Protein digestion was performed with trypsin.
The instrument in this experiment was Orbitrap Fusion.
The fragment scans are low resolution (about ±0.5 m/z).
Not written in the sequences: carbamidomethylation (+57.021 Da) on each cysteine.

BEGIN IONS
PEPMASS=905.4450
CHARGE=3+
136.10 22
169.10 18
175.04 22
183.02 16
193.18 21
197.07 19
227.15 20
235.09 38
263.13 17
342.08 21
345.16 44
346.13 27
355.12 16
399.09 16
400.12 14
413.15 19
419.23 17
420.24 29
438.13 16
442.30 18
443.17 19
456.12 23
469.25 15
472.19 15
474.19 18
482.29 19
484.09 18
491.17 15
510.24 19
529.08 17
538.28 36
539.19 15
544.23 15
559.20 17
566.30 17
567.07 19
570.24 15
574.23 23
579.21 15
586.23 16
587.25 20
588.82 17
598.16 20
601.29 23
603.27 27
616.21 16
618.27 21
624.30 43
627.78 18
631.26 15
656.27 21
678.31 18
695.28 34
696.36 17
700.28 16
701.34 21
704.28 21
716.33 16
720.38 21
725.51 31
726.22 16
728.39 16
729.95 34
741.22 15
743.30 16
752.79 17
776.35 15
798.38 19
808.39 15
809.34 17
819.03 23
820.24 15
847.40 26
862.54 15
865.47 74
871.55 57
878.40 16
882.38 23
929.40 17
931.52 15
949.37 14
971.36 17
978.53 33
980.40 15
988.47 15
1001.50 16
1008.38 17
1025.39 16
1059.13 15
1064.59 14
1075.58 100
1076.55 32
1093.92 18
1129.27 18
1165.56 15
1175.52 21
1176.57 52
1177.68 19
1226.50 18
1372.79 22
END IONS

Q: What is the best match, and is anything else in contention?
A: GYAQAM[+15.9949]ICGGTESPVTPLGLAGFSSVK - 98%

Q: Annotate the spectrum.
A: 136.10 -> immonium Y; 420.24 -> y4; 474.19 -> b5-NH3; 491.17 -> b5; 538.28 -> y11^2+; 588.82 -> y12^2+; 624.30 -> y6; 695.28 -> y7; 696.36 -> y7 M+1; 720.38 -> b14^2+; 808.39 -> y8; 847.40 -> y9-H2O; 865.47 -> y9; 978.53 -> y10; 1008.38 -> b10-NH3; 1025.39 -> b10; 1075.58 -> y11; 1076.55 -> y11 M+1; 1176.57 -> y12; 1177.68 -> y12 M+1; 1372.79 -> y14

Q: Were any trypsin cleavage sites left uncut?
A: No site was missed.

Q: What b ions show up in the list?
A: b5, b10 and b14.

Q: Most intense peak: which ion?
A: m/z 1075.58: y11, the last 11 residues (PLGLAGFSSVK), charge 1+.